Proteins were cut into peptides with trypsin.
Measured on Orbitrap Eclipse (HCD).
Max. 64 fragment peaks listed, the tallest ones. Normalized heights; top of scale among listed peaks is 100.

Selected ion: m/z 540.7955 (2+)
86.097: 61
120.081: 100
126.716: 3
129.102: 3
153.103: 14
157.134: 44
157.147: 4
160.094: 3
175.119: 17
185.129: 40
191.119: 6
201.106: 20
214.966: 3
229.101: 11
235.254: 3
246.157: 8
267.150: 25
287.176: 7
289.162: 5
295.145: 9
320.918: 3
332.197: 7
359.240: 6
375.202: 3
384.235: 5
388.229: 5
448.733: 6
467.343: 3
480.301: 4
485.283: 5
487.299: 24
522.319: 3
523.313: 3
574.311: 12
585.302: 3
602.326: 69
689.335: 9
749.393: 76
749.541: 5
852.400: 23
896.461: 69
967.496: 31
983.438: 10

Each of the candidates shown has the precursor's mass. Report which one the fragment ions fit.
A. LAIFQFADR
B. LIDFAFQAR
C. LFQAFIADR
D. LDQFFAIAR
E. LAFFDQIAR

Answer E: LAFFDQIAR.

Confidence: very high
What each peak is:
m/z 175.119: y_1
m/z 246.157: y_2
m/z 359.240: y_3
m/z 487.299: y_4
m/z 602.326: y_5
m/z 749.393: y_6
m/z 375.202: y_6^2
m/z 896.461: y_7
m/z 448.733: y_7^2
m/z 967.496: y_8
m/z 185.129: b_2
m/z 332.197: b_3
m/z 585.302: y_5-NH3
m/z 157.134: a_2
m/z 267.150: FF-CO internal
m/z 295.145: FF internal
m/z 86.097: imm. L/I
m/z 120.081: imm. F